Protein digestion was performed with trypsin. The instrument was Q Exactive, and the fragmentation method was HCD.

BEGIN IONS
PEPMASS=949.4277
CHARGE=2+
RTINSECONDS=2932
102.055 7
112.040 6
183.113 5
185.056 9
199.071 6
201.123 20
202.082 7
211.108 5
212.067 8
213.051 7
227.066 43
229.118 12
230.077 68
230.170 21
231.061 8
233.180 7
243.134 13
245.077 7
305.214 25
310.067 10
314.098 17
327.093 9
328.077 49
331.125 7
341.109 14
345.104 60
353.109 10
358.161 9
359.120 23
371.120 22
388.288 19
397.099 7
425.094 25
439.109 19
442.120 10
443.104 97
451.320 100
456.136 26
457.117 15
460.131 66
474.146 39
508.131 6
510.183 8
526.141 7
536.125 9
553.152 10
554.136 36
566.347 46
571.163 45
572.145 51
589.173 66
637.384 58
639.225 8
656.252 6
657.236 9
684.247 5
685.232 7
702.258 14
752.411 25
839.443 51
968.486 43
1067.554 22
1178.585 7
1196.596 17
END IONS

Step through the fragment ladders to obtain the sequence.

Converting the precursor at m/z 949.4277 (2+) to neutral mass gives 1896.841 Da.

y ladder (C-terminus first), start = water + proton (19.018):
y1 451.320: +432.302 = K(+304.21)
y2 566.347: +115.027 = D
y3 637.384: +71.037 = A
y4 752.411: +115.027 = D
y5 839.443: +87.032 = S
y6 968.486: +129.043 = E
y7 1067.554: +99.068 = V
y8 1196.596: +129.042 = E
From the final y ion to the full peptide (MH+): 701.25 = a stretch of undetermined residues

b-ion series, N-terminus onward, starting at 1.007 (a proton):
b2 245.077: +244.070 = a gap that could be D + E, or M(+15.99) + P
b3 359.120: +114.043 = N
b4 474.146: +115.026 = D
b5 589.173: +115.027 = D
b6 702.258: +113.085 = L/I

So far the sequence reads <244.070>NDDLEVESDADK(tmtpro), with masses in place of the unread parts. I and L are not distinguished.

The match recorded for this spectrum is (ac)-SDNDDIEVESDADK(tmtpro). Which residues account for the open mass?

244.070: (ac)-SD, 244.070 by calculation
Peptide mass: 1896.840 Da (calculated).

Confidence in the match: 0.99
Peak labels: y1 (451.320), int. DN (230.077), int. DNDD (460.131), b5 (589.173), int. DND (345.104), y3 (637.384), b5-17 (572.145), y5 (839.443), y2 (566.347), b5-18 (571.163), y6 (968.486), b2-18 (227.066), b4 (474.146), b4-18 (456.136), y4 (752.411), intact tag (305.214), b3 (359.120), y7 (1067.554), int. DI-28 (201.123), y8 (1196.596), b4-17 (457.117), b6 (702.258), b3-18 (341.109), int. IE (243.134), int. DI (229.118), int. DIE (358.161), int. DD (231.061), int. DN-28 (202.082), b6-17 (685.232), a1 (102.055), b2 (245.077), a3 (331.125), y8-18 (1178.585), b6-18 (684.247)